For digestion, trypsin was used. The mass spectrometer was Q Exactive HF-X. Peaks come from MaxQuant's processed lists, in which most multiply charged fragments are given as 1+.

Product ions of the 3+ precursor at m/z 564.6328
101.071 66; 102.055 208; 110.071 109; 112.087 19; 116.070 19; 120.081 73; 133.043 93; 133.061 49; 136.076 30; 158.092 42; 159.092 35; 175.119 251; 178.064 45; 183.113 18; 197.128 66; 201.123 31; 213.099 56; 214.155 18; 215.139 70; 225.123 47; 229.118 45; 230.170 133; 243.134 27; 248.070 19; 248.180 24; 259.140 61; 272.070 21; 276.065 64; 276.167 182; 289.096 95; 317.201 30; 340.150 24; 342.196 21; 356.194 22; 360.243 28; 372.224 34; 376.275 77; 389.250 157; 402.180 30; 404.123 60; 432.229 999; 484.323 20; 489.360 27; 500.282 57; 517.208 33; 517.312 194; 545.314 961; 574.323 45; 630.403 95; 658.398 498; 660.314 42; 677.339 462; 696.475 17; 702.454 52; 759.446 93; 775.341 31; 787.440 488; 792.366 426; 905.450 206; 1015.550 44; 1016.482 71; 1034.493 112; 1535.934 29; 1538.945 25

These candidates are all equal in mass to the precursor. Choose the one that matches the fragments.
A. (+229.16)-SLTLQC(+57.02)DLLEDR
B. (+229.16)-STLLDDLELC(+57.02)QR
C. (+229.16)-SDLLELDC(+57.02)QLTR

C
The matched b and y ions number 2 for A, 3 for B and 14 for C.

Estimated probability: 0.99
What each peak is: 432.23 b2; 545.31 b3; 658.40 b4; 787.44 b5; 677.34 y5; 792.37 y6; 175.12 y1; 102.06 immonium E; 905.45 y7; 517.31 y4; 276.17 y2; 389.25 y3; 230.17 intact tag; 1034.49 y8; 630.40 a4; 289.10 C(+57.02)Q internal; 133.04 immonium C(cam); 759.45 a5; 1016.48 y8-H2O; 215.14 LT internal; 101.07 immonium Q; 197.13 LT-H2O internal; 276.07 DC(+57.02) internal; 259.14 y2-NH3; 404.12 DC(+57.02)Q internal; 500.28 y4-NH3; 225.12 LE-H2O internal; 229.12 DL internal; 1015.55 b7; 158.09 y1-NH3; 660.31 y5-NH3; 372.22 y3-NH3; 517.21 LDC(+57.02)Q internal; 201.12 DL-CO internal; 775.34 y6-NH3; 317.20 b1; 402.18 C(+57.02)QL internal; 243.13 LE internal; 248.07 DC(+57.02)-CO internal; 112.09 immonium R-NH3